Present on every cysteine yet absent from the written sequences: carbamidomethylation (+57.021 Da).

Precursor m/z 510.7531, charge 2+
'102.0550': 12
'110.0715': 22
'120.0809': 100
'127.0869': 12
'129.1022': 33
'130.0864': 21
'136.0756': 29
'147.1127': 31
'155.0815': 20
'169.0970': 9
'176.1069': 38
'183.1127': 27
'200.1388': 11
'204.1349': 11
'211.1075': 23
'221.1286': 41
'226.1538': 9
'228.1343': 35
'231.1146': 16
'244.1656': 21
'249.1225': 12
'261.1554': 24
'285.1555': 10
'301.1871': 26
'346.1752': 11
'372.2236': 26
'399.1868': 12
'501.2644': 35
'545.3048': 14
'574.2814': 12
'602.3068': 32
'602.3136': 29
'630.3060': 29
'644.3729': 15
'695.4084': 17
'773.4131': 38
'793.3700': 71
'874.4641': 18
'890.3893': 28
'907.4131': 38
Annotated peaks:
y1 +K 147.1127
y2 +P 244.1656
y3 +G 301.1871
y4 +A 372.2236
y5 +E 501.2644
y6 +E 630.3060
y7 +Y 793.3700
y8 +N 907.4131
b2 +LN 228.1343
y1-H2O 129.1022
y1-NH3 130.0864
y2-H2O 226.1538
y8-NH3 890.3893
b2-NH3 211.1075
a2 200.1388
internal GP-CO 127.0869
internal GP 155.0815
imm E 102.0550
imm Y 136.0756
Plausible peptides:
1) LNYEEAGPK (confident)
Precursor mass error: -0.7 ppm | Bonds covered: 8 of 8 | Species: Danio rerio | Neutral mass: 1019.492 Da

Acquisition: The sample under study is from Danio rerio. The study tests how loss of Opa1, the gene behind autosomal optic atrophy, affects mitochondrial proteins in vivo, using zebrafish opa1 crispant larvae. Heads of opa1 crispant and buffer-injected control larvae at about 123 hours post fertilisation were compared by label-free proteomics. The sample: material: larval heads. The enzyme used for digestion was trypsin. Spectra were acquired on Q Exactive. The software merged each recognised isotope cluster into one peak at charge 1.